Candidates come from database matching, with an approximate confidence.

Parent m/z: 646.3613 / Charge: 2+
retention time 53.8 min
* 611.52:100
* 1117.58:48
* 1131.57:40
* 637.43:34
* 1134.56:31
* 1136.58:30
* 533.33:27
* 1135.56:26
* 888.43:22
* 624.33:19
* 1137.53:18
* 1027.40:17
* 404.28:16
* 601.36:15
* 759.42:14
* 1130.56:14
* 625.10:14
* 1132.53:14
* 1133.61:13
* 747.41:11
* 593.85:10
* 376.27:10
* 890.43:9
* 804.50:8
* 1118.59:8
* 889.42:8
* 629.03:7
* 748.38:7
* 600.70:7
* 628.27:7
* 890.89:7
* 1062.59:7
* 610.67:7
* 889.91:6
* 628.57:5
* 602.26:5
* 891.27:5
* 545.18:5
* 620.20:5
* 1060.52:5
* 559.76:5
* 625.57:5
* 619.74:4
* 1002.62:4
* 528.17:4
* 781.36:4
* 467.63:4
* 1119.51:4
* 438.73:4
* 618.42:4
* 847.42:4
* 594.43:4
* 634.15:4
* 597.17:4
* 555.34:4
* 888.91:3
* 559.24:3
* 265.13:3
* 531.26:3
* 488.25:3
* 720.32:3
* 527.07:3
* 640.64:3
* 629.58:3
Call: [TMTpro]-VEITGPTDR
How sure: 0.99
Molecular formula: C49[13C]7H95N13[15N]2O19
Monoisotopic mass: 1290.7104 Da
Precursor error: -1.8 ppm
Intensity explained: 29%
Bond coverage: 6 of 8
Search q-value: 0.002
Measured neutral mass: 1290.708 Da
Ions assigned: 376.27 = a1, 404.28 = b1, 488.25 = y4, 528.17 = y5-NH3, 533.33 = b2, 545.18 = y5, 618.42 = a3, 637.43 = prec-H2O++, 747.41 = b4, 759.42 = y7, 804.50 = b5, 888.43 = y8, 1002.62 = b7, 1117.58 = b8, 1118.59 = b8 13C

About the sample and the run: Sampled organism(s): Streptomyces formicae. Experimental condition: material: whole-cell biomass; medium: SFM agar; time: 5 days growth. The peptides result from digestion with trypsin. Peptides were fragmented with CID and the spectra were recorded on Orbitrap Eclipse. Expect fragment mass errors of up to 0.5 m/z.